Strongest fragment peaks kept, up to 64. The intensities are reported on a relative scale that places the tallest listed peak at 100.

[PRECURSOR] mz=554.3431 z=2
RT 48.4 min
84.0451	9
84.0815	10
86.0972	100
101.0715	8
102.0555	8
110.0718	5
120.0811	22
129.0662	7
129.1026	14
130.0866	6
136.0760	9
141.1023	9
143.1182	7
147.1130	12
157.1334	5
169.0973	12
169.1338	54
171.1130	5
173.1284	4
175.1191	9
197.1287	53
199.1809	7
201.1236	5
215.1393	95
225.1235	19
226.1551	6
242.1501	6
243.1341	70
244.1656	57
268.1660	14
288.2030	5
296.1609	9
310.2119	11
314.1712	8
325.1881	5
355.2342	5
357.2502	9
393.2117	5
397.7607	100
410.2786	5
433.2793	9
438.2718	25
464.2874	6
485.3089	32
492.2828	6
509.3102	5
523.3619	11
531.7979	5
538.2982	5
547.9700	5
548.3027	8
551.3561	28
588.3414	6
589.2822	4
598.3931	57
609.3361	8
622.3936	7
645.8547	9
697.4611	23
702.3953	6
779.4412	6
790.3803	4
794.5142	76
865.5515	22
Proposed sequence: ELAPVIGALPK
Conf.: 0.99
Molecular formula: C52H90N12O14; Calculated mass: 1106.6699 Da; Precursor error: +1.5 ppm; Share of listed intensity explained: 86%; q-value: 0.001; From protein: Ribosomal protein L11 methyltransferase (prmA, P60092); Neutral mass: 1106.672 Da
Identified fragments:
147.1130: y1
244.1656: y2
357.2502: y3
485.3089: y5
598.3931: y6
697.4611: y7
794.5142: y8
397.7607: y8²⁺
865.5515: y9
433.2793: y9²⁺
243.1341: b2
314.1712: b3
129.1026: y1-H2O
130.0866: y1-NH3
226.1551: y2-H2O
410.2786: y4-H2O
225.1235: b2-H2O
296.1609: b3-H2O
393.2117: b4-H2O
492.2828: b5-H2O
102.0555: a1
215.1393: a2
101.0715: internal GA-CO
129.0662: internal GA
141.1023: internal AP-CO
143.1182: internal IG-CO
169.0973: internal AP
169.1338: internal PV-CO
171.1130: internal IG
197.1287: internal PV
242.1501: internal IGA
268.1660: internal APV
310.2119: internal PVI
355.2342: internal IGAL
438.2718: internal PVIGA
551.3561: internal PVIGAL
84.0451: imm E-H2O
84.0815: imm K-NH3
86.0972: imm L/I

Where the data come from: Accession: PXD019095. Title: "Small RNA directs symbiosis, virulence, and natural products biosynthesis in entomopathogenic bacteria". Sample: Photorhabdus laumondii. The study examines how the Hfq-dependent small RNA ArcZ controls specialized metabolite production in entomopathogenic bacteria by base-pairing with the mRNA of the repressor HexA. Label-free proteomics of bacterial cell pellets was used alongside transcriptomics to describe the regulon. Proteins were cut into peptides with trypsin. Instrument used: Q Exactive.